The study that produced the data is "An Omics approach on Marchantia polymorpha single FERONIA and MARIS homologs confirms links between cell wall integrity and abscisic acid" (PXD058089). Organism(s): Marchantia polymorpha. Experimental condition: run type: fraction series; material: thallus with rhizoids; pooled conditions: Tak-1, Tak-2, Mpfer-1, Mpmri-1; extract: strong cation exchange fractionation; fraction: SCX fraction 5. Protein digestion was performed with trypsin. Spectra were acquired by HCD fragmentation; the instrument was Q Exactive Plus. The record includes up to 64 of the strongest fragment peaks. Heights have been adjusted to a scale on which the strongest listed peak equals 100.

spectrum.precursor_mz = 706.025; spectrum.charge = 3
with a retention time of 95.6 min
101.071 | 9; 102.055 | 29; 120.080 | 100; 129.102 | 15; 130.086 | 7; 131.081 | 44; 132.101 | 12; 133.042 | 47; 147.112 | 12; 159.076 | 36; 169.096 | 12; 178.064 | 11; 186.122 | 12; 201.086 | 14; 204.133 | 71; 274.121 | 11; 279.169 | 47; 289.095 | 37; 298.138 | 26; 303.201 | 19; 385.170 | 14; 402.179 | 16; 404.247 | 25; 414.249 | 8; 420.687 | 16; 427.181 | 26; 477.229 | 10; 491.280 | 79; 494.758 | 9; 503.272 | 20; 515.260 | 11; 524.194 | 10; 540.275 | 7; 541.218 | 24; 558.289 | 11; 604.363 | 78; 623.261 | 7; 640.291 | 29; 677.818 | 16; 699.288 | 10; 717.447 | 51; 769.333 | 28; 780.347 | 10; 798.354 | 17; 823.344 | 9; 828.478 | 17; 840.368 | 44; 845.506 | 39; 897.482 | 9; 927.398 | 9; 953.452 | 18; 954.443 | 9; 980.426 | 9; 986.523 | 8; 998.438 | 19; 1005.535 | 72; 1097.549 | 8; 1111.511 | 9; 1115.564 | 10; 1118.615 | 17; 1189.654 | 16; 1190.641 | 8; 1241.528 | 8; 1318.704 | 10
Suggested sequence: SAPAEENVEALC(cam)QLLSTVGK (confidence 0.99)
PTMs: carbamidomethylation on C12
Elemental formula: C89H150N24O33S
Calculated mass: 2115.0518 Da
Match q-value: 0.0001
From protein: MI domain-containing protein (AXG93_960s1220, A0A176VG49)
Location: 406-425
Organism: Marchantia polymorpha
Order not fixed by the main ion series: S1-A2, P3-N7
What each peak is:
491.280  y5
604.363  y6
1005.535  y9
204.133  y2
717.447  y7
133.042  immonium C(cam)
131.081  a2
845.506  y8
289.095  int. C(cam)Q
159.076  b2
102.055  immonium E
640.291  int. PAEENV
298.138  int. PAE
427.181  int. PAEE
404.247  y4
541.218  int. PAEEN
503.272  y9^2+
303.201  y3
998.438  b10
828.478  y8-NH3
798.354  b8
1118.615  y10
402.179  int. LC(cam)Q
1189.654  y11
129.102  y1-H2O
201.086  int. AE
169.096  int. AP
147.112  y1
186.122  y2-H2O
515.260  int. LC(cam)QL
274.121  int. LC(cam)
699.288  b7
1318.704  y12
780.347  b8-H2O
101.071  immonium Q
980.426  b10-H2O
927.398  b9
1111.511  b11
494.758  y9-NH3^2+
414.249  y8-H2O^2+
130.086  y1-NH3